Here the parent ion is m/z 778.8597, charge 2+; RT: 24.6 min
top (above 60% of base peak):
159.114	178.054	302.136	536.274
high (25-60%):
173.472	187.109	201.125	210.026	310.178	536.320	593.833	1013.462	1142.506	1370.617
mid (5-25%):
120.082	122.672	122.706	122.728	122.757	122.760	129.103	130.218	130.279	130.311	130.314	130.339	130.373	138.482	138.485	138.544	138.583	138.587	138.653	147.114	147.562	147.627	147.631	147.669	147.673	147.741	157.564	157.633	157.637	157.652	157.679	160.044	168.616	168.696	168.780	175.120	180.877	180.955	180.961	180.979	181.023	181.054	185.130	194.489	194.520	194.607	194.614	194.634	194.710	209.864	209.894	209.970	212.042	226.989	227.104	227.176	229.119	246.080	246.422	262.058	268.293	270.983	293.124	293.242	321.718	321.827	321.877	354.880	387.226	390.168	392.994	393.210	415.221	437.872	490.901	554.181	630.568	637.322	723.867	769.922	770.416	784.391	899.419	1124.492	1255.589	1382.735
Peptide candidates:
1. SVDIENDFTPEYK	99%
Monoisotopic mass: 1555.7042 Da
Matched intensity: 41%
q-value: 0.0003
Organism: Kuenenia stuttgartiensis
Precursor neutral mass: 1555.705 Da
Termini: one end was not made by the enzyme
Peak identities: 120.082 (imm. F), 129.103 (y1-18), 147.114 (y1), 159.114 (a2), 187.109 (b2), 302.136 (b3), 310.178 (y2), 387.226 (a4), 390.168 (int. PEY), 415.221 (b4), 536.274 (y4), 637.322 (y5), 784.391 (y6), 899.419 (y7), 1013.462 (y8), 1124.492 (y9-18), 1142.506 (y9), 1255.589 (y10), 1370.617 (y11)

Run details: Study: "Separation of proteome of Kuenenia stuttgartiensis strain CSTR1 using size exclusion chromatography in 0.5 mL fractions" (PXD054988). This sample is of Candidatus Kuenenia stuttgartensis origin. Conditions of this sample: run type: fraction series; strain: CSTR1; material: cell extract; extract: size exclusion fraction F4 (0.5 mL); fraction: F4. enzyme=trypsin. Run on Orbitrap Fusion, fragmented with HCD.